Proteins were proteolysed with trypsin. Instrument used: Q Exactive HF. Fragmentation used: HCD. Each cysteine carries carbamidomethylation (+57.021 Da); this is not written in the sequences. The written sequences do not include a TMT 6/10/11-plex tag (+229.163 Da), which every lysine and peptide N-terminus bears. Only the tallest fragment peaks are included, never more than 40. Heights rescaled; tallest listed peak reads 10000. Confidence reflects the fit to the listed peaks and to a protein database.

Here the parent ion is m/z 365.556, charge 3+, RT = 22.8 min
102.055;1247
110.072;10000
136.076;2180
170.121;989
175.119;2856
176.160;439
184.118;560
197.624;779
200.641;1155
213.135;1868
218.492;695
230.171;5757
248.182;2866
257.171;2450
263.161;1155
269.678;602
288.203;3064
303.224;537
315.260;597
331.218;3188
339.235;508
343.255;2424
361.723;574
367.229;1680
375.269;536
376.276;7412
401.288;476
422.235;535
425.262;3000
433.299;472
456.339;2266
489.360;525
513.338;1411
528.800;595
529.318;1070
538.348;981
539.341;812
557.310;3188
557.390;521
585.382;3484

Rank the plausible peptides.
TPEIHLR, 99%

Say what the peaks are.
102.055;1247 imm E
110.072;10000 imm H
136.076;2180 ?
170.121;989 ?
175.119;2856 y1
176.160;439 ?
184.118;560 ?
197.624;779 ?
200.641;1155 ?
213.135;1868 y3 2+
218.492;695 ?
230.171;5757 whole tag
248.182;2866 ?
257.171;2450 ?
263.161;1155 ?
269.678;602 y4 2+
288.203;3064 y2
303.224;537 a1
315.260;597 ?
331.218;3188 b1
339.235;508 ?
343.255;2424 ?
361.723;574 ?
367.229;1680 ?
375.269;536 ?
376.276;7412 ?
401.288;476 ?
422.235;535 ?
425.262;3000 y3
433.299;472 ?
456.339;2266 ?
489.360;525 ?
513.338;1411 ?
528.800;595 ?
529.318;1070 a3
538.348;981 y4
539.341;812 ?
557.310;3188 b3
557.390;521 ?
585.382;3484 ?